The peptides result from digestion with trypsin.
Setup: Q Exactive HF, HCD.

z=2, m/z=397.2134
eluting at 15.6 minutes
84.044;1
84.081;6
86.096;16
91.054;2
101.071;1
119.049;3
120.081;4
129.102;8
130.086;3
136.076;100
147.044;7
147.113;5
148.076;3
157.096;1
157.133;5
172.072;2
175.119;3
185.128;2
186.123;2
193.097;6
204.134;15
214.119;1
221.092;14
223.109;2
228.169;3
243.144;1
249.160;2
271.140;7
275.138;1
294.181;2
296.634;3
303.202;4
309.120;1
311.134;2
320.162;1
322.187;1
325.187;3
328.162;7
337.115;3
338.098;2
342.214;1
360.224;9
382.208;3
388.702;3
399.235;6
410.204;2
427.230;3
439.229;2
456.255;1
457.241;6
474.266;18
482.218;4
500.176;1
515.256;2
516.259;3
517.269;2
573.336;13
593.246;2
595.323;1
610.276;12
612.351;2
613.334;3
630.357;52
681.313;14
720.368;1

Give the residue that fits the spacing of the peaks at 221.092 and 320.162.
The residue matching the gap of 99.070 is valine (V), residue mass 99.068.

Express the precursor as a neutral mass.
In daltons, 792.412, from (m/z − 1.00728) × 2.

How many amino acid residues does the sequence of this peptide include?
Number of residues: 8.

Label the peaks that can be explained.
147.11: y1+ +K, 204.13: y2+ +G, 303.20: y3+ +V, 360.22: y4+ +G, 474.27: y5+ +N, 573.34: y6+ +V, 630.36: y7+ +G, 221.09: b2+ +YG, 320.16: b3+ +V, 129.10: y1-H2O+, 130.09: y1-NH3+, 186.12: y2-H2O+, 342.21: y4-H2O+, 457.24: y5-NH3+, 613.33: y7-NH3+, 193.10: a2+, 388.70: parent-NH3++, 157.10: internal GV, 172.07: internal NG, 214.12: internal VN, 271.14: internal GVN, 328.16: internal GVNG, 84.08: immonium K-NH3, 136.08: immonium Y

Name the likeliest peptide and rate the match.
1. YGVNGVGK: 99%

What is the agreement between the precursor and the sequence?
The theoretical value, m/z 397.2138, yields a relative error of -1.0 ppm.